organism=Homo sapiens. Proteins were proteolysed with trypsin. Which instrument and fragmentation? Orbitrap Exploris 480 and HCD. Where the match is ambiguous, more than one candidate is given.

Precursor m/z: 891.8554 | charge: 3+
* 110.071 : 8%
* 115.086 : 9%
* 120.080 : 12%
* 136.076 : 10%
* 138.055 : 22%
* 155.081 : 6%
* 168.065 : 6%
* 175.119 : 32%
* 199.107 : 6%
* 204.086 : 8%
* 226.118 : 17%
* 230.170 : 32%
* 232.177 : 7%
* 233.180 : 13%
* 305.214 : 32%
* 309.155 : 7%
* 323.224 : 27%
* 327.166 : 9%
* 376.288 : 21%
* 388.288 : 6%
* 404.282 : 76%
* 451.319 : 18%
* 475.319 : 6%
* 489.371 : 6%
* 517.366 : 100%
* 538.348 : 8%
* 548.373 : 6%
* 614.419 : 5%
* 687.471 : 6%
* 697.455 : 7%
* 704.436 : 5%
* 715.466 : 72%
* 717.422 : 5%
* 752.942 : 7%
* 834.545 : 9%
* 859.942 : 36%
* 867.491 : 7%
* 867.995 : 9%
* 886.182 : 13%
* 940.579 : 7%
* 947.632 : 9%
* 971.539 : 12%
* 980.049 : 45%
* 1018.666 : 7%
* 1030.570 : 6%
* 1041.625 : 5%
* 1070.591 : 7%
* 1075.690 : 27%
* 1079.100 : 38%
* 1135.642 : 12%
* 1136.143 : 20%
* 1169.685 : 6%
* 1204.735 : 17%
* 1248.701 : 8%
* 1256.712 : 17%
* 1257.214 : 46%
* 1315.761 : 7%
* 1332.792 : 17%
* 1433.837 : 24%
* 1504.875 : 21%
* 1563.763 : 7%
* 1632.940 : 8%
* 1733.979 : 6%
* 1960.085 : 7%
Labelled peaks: {"y1+ +R": 175.119, "y4+ +LNK[+304.2071]": 834.545, "y5+ +L": 947.632, "y6+ +A": 1018.666, "y7+ +G": 1075.690, "y7++": 538.348, "y8+ +E": 1204.735, "y9+ +Q": 1332.792, "y10+ +T": 1433.837, "y10++": 717.422, "y11+ +A": 1504.875, "y11++": 752.942, "y12+ +Q": 1632.940, "y13+ +T": 1733.979, "y13++": 867.491, "y15++ +PQ": 980.049, "y16++ +T": 1030.570, "y17++ +P": 1079.100, "y18++ +L": 1135.642, "b1+ +[+304.2071]-V": 404.282, "b2+ +L": 517.366, "b3+ +P": 614.419, "b4+ +T": 715.466, "b6+ +PQ": 940.579, "b7+ +T": 1041.625, "b8+ +Q": 1169.685, "y3-NH3+": 704.436, "y9-NH3+": 1315.761, "y15-NH3++": 971.539, "y17-NH3++": 1070.591, "b4-H2O+": 697.455, "a1+": 376.288, "a2+": 489.371, "a4+": 687.471, "parent-NH3+++": 886.182, "internal PT": 199.107, "internal PQ": 226.118, "internal TPQ-H2O": 309.155, "internal TPQ": 327.166, "cleaved tag": 305.214, "y13++ isotope": 867.995, "y18++ isotope": 1136.143}
Ranked matches:
  [+304.2071]-VLPTPQTQATQEGALLNK[+304.2071]R (0.99)
Modified residues: a TMTpro tag on the N-terminus and a TMTpro tag on K18
Molecular formula: C105[13C]14H203N29[15N]4O35
Explained intensity: 71%
Taxon: Homo sapiens